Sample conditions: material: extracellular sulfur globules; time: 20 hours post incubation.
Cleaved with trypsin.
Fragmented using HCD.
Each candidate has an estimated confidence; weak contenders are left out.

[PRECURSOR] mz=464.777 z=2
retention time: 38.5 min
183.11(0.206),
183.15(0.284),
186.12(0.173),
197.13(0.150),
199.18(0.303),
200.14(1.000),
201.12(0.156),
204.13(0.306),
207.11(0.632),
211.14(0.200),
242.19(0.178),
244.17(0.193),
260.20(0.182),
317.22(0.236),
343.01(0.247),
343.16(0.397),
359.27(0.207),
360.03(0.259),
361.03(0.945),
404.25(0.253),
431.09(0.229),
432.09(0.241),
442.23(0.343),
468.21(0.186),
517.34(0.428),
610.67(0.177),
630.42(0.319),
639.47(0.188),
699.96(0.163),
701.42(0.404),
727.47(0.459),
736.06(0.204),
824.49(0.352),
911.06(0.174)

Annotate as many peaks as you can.
204.13 (y2+) | 317.22 (y3+) | 404.25 (y4+) | 517.34 (y5+) | 630.42 (y6+) | 727.47 (y7+) | 186.12 (y2-H2O+)

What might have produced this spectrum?
NSPLLSLGK
Chance of being right: 99%
Alternatives: none close